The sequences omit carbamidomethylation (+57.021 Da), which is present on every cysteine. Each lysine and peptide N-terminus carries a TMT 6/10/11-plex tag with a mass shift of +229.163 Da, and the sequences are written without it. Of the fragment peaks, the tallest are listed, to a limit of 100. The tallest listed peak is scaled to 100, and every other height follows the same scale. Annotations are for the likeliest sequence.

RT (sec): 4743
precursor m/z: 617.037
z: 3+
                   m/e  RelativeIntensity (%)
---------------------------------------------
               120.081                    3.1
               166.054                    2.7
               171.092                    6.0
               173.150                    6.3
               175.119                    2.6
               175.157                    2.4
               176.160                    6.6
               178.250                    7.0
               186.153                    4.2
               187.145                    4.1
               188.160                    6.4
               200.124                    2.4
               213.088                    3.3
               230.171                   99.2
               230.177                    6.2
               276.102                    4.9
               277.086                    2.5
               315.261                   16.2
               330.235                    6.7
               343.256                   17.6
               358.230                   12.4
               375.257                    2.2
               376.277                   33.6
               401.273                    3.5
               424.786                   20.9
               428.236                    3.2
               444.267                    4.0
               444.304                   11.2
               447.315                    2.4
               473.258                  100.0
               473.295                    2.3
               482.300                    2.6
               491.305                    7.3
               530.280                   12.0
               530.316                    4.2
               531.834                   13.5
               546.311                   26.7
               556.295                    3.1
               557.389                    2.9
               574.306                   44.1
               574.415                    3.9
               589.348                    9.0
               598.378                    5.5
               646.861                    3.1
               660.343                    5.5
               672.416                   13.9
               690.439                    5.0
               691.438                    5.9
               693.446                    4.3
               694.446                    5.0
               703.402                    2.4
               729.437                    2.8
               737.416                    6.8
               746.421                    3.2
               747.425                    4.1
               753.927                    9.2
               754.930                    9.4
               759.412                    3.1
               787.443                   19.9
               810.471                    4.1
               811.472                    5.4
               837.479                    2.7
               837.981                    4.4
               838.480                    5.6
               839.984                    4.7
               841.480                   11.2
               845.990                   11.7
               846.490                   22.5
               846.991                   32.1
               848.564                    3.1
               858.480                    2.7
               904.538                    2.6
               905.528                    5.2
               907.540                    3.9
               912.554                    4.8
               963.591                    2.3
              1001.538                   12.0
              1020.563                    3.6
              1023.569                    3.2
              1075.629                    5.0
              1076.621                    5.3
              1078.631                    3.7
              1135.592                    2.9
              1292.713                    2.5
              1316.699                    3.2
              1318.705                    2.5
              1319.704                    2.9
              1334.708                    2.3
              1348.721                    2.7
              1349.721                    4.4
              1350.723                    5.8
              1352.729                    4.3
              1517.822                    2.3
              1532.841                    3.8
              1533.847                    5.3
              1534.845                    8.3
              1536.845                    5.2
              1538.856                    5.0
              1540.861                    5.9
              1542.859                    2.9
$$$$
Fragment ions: y1+ = 376.277, y2+ = 491.305, y3+ = 848.564, y3++ = 424.786, y4+ = 963.591, y4++ = 482.300, y5++ = 531.834, y6++ = 589.348, y7+ = 1292.713, y7++ = 646.861, y8++ = 703.402, y9++ = 753.927, b1+ = 343.256, b2+ = 444.304, b3+ = 557.389, b4+ = 672.416, b5+ = 787.443, b7+ = 1001.538, b9++ = 737.416, y2-H2O+ = 473.295, a1+ = 315.261, whole tag = 230.171
Candidates, best first: {"ITIDDVDKDK": 0.99}
PTMs: only the fixed ones; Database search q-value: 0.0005; Protein match: Putative cell wall binding repeat 2-containing protein (Dhaf_4483, B8FWI6); Species: Desulfitobacterium hafniense; Specificity: one end was not made by the enzyme

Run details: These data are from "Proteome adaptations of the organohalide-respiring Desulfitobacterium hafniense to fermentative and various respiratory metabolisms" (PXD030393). The biological source of the sample is Desulfitobacterium hafniense DCB-2. Experimental condition: strain: DCB-2; material: cells; extract: OFF-Gel peptide fraction; fraction: 01. Digestion of the proteins employed trypsin. The peptide ions were fragmented by HCD; the mass spectrometer was Orbitrap Fusion Lumos.